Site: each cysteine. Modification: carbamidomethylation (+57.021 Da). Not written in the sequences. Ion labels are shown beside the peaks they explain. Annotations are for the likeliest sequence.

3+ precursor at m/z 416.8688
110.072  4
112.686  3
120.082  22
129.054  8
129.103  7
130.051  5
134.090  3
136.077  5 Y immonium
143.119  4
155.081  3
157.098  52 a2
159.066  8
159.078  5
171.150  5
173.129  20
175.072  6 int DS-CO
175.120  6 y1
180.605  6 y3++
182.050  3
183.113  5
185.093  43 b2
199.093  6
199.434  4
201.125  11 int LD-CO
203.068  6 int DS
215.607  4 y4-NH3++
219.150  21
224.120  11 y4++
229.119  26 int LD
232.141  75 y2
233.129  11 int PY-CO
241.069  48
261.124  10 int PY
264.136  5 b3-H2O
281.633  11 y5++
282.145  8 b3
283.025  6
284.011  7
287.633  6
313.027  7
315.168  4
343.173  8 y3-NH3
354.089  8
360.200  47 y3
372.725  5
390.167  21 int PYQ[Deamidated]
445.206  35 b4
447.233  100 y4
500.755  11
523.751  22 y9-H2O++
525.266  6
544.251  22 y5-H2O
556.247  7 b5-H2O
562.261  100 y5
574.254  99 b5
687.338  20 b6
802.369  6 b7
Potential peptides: {"SPPYQ[Deamidated]LDSQGR": 0.99}
Explained intensity: 76% | Bond coverage: 9 of 10 | Protein match: Basal cell adhesion molecule (BCAM, P50895) | Location: 99-109 | Observed mass: 1247.585 Da

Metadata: The sample is from Homo sapiens. Proteolytic enzyme: trypsin. Fragmentation: HCD.